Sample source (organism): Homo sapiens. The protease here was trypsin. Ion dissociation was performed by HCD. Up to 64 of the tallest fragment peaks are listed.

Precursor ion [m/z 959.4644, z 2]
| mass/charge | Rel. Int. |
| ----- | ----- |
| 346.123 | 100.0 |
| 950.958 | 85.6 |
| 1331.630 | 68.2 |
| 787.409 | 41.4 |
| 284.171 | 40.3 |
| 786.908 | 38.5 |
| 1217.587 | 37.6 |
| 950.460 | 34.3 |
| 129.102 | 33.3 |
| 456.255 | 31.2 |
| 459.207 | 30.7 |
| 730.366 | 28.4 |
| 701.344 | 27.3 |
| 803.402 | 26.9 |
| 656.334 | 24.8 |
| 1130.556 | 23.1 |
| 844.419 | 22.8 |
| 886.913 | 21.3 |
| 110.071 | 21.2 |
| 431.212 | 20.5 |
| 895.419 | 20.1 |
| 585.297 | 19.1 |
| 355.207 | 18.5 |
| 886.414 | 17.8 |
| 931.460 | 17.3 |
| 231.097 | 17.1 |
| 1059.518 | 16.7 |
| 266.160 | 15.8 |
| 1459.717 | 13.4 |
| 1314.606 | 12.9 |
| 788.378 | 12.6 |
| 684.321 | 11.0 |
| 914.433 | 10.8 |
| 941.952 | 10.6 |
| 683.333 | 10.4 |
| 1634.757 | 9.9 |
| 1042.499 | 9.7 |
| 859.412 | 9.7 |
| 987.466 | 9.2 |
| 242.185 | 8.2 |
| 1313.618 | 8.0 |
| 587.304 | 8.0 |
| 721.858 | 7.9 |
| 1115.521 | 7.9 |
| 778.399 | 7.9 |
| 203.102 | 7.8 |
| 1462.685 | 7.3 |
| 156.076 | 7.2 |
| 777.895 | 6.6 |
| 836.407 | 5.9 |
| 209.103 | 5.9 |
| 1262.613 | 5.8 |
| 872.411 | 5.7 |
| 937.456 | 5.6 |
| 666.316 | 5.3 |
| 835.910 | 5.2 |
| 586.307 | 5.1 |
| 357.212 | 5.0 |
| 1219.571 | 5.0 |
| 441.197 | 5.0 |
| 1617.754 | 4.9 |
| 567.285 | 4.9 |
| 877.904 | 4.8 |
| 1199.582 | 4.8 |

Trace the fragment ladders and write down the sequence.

The precursor, m/z 959.4644 with charge state 2+, has neutral mass 1916.914 Da.

y series read C-terminus first; origin at water plus a proton (19.018):
y2 284.171: +265.153 = maybe H + K; order not shown
y3 355.207: +71.036 = A
y4 456.255: +101.048 = T
y5 585.297: +129.042 = E
y6 656.334: +71.037 = A
y7 803.402: +147.068 = F
y8 931.460: +128.058 = Q
y9 1059.518: +128.058 = Q
y10 1130.556: +71.038 = A
y11 1217.587: +87.031 = S
y12 1331.630: +114.043 = N
y13 1459.717: +128.087 = K
Delta (MH+ - last y): 458.20 = a gap (residues unknown)

Stepping through the b ions from the N-terminus, beginning from a proton (1.007):
b2 231.097: +230.090 = maybe E + T, or M + V; order not shown
b3 346.123: +115.026 = D
b4 459.207: +113.084 = L/I
b5 587.304: +128.097 = K
b6 701.344: +114.040 = N
b7 788.378: +87.034 = S
b8 859.412: +71.034 = A
b9 987.466: +128.054 = Q
b10 1115.521: +128.055 = Q
b(n) 1462.685: +347.164 = a gap (residues unknown)
b(n) 1634.757: +172.072 = maybe A + T; order not shown
Step from the final b ion to the whole peptide (MH+ - H2O): 265.15 = maybe H + K; order not shown

These steps get as far as <gap 230.090>DLKNSAQQFAETA<gap 265.153>, leaving the gaps open. Each L may be isoleucine.

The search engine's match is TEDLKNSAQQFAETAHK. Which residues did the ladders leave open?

230.090 Da is TE, whose residues add up to 230.090.
265.153 Da is HK, whose residues add up to 265.154.
Peptide mass: 1916.923 Da (calculated).

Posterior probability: 0.99
Peaks accounted for:
| m/z | ion |
|---|---|
| 110.071 | H immonium |
| 129.102 | y1-H2O |
| 203.102 | a2 |
| 209.103 | internal AH |
| 231.097 | b2 |
| 242.185 | internal LK |
| 266.160 | y2-H2O |
| 284.171 | y2 |
| 346.123 | b3 |
| 355.207 | y3 |
| 357.212 | internal DLK |
| 431.212 | a4 |
| 441.197 | b4-H2O |
| 456.255 | y4 |
| 459.207 | b4 |
| 567.285 | y5-H2O |
| 585.297 | y5 |
| 587.304 | b5 |
| 656.334 | y6 |
| 666.316 | y12²⁺ |
| 683.333 | b6-H2O |
| 684.321 | b6-NH3 |
| 701.344 | b6 |
| 721.858 | y13-NH3²⁺ |
| 730.366 | y13²⁺ |
| 777.895 | y14-H2O²⁺ |
| 778.399 | y14-NH3²⁺ |
| 786.908 | y14²⁺ |
| 787.409 | y14²⁺+i |
| 788.378 | b7 |
| 803.402 | y7 |
| 835.910 | y15-NH3²⁺ |
| 836.407 | y15-NH3²⁺+i |
| 844.419 | y15²⁺ |
| 859.412 | b8 |
| 877.904 | b16-NH3²⁺ |
| 886.414 | b16²⁺ |
| 886.913 | b16²⁺+i |
| 914.433 | y8-NH3 |
| 931.460 | y8 |
| 950.460 | p-H2O²⁺ |
| 950.958 | p-NH3²⁺ |
| 987.466 | b9 |
| 1042.499 | y9-NH3 |
| 1059.518 | y9 |
| 1115.521 | b10 |
| 1130.556 | y10 |
| 1199.582 | y11-H2O |
| 1217.587 | y11 |
| 1313.618 | y12-H2O |
| 1314.606 | y12-NH3 |
| 1331.630 | y12 |
| 1459.717 | y13 |
| 1462.685 | b13 |
| 1634.757 | b15 |